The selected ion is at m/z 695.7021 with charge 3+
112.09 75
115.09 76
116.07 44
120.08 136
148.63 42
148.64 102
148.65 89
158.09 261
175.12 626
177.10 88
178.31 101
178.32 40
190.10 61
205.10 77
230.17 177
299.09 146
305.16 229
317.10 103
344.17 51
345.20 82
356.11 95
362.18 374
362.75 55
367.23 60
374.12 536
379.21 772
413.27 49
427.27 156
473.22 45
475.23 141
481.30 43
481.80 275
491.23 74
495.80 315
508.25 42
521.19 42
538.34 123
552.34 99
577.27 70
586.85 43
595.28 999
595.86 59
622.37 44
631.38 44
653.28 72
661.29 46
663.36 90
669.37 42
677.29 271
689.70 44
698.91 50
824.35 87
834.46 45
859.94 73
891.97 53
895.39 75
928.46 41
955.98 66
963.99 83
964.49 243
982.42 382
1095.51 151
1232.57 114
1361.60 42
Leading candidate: [+229.1629]-HK[+229.1629]EHISAYGEGNER 99%
Modified residues: a TMT 6/10/11-plex tag on the N-terminus and a TMT 6/10/11-plex tag on K2 | Formula: C84[13C]8H143N25[15N]2O28 | Calculated monoisotopic mass: 2084.0805 Da | Error: +1.9 ppm | Share of listed intensity explained: 35% | Backbone bonds with an ion: 11 of 13 | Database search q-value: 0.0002 | Neutral mass: 2084.084 Da
Interpreted peaks:
112.09,R-NH3 immonium
158.09,y1-NH3
175.12,y1
230.17,tag ion
362.75,b2++
367.23,b1
427.27,b3++
475.23,y4
495.80,b4++
552.34,b5++
586.85,b6-H2O++
595.86,b6++
622.37,b7-H2O++
631.38,b7++
661.29,y6
689.70,parent-H2O+++
824.35,y7
834.46,b11++
859.94,y13++
895.39,y8
982.42,y9
1095.51,y10
1232.57,y11
1361.60,y12

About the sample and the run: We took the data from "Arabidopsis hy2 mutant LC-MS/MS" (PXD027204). Sample from Arabidopsis thaliana. Sample conditions: strain: Col-4; material: seedlings; genotype: wild type; medium: half-strength Murashige and Skoog, 1% sucrose, agar; fraction: 5. The protease here was trypsin. MS/MS on Orbitrap Fusion Lumos, fragmentation by HCD.